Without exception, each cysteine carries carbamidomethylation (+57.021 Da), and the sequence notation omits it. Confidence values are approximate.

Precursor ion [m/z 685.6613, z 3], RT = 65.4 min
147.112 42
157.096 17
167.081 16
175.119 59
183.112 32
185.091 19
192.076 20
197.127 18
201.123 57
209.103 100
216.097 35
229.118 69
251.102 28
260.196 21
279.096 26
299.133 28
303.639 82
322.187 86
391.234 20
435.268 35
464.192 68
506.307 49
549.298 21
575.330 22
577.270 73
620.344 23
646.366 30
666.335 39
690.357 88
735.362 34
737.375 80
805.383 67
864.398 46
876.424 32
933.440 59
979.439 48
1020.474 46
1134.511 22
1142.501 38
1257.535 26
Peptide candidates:
#1 AHILACAPSNSGADLLCQ[+0.9840]R (0.99)
Modified residues: deamidation on Q18
Molecular formula: C84H139N27O29S2
Theoretical neutral mass: 2053.9673 Da
Error: -2.6 ppm
Bond coverage: 15 of 18
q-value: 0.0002
Protein's organism: Homo sapiens
Measured neutral mass: 2053.962 Da
Labelled peaks:
  157.096 internal PS-CO
  167.081 internal PS-H2O
  175.119 y(1)
  185.091 internal PS
  201.123 internal DL-CO
  209.103 b(2)
  216.097 internal SGA
  229.118 internal DL
  299.133 internal PSN
  322.187 b(3)
  435.268 b(4)
  464.192 y(3)
  506.307 b(5)
  577.270 y(4)
  666.335 b(6)
  690.357 y(5)
  737.375 b(7)
  805.383 y(6)
  876.424 y(7)
  933.440 y(8)
  1020.474 y(9)
  1134.511 y(10)

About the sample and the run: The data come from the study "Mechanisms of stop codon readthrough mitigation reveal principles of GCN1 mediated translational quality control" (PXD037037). Species listed for the study: Caenorhabditis elegans and Homo sapiens. Digestion was done with trypsin. Acquisition details: instrument Q Exactive HF, fragmentation HCD.